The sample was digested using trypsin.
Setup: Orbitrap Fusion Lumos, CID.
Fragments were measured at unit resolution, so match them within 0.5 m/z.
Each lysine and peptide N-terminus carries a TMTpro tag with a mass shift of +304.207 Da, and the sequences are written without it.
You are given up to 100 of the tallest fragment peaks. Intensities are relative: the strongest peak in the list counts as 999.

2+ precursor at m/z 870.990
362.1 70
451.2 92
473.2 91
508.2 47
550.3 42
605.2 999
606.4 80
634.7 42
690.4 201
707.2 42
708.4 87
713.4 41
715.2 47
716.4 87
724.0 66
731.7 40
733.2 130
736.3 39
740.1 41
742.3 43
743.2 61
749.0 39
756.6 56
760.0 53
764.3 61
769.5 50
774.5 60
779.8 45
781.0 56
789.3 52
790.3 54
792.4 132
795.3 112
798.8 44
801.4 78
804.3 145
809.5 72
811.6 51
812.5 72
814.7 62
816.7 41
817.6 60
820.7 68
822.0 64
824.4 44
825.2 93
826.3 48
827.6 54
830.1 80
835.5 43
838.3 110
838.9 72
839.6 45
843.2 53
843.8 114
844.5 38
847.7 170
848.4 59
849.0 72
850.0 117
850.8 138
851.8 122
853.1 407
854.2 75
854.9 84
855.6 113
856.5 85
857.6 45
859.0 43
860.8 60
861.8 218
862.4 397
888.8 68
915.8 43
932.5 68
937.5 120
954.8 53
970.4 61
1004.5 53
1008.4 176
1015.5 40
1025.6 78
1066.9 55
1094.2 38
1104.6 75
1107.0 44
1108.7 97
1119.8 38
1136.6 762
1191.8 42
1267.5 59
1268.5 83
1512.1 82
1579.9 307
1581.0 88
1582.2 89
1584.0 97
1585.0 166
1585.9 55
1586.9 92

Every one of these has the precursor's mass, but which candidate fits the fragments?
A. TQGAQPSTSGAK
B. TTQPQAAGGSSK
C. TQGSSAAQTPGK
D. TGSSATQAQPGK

D. Number of matched b and y ions: 3 for A, 3 for B, 4 for C and 14 for D.

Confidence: almost certain, 99%
Annotation:
605.2	y3
1136.6	b9
861.8	precursor-18^2
690.4	b5-18
1008.4	b8
804.3	y5
733.2	y4
937.5	b7
451.2	y1
708.4	b5
716.4	y4-17
606.4	y3 isotope
1104.6	y8
809.5	b6
932.5	y6
715.2	y4-18
508.2	y2
550.3	b3
1015.5	y7-18